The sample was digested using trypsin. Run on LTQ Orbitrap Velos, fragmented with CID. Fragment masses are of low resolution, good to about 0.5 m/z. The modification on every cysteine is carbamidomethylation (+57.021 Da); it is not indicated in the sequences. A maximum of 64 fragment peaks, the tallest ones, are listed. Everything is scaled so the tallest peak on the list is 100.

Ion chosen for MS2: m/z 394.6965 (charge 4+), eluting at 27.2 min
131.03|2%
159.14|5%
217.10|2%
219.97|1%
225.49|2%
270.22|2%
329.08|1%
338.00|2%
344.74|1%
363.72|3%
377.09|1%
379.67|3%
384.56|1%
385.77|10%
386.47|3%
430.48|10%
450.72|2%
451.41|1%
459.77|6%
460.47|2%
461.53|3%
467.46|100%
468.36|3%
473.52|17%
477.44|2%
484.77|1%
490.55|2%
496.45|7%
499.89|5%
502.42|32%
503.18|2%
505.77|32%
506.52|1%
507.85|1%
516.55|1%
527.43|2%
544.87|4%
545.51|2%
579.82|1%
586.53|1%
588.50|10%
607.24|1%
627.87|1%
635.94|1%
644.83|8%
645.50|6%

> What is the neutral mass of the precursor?
1574.757 Da, from (m/z − 1.00728) × 4.

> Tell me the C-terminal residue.
The residue is lysine (K).

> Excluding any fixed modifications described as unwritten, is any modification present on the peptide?
None.

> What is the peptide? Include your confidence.
ASELSGLEDKHFDK - very high, 99%

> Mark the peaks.
159.14 -> b2; 363.72 -> y9³⁺; 430.48 -> y11³⁺; 459.77 -> y7²⁺; 467.46 -> y12-H2O³⁺; 473.52 -> y12³⁺; 502.42 -> y13³⁺; 544.87 -> y9²⁺; 588.50 -> y10²⁺; 644.83 -> y11²⁺

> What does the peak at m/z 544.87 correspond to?
m/z 544.87 is y9²⁺: the last 9 residues (GLEDKHFDK), charge 2+.

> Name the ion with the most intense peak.
Ion: y12-H2O³⁺. m/z: 467.46. Corresponds to the last 12 residues (ELSGLEDKHFDK), charge 3+ after loss of water.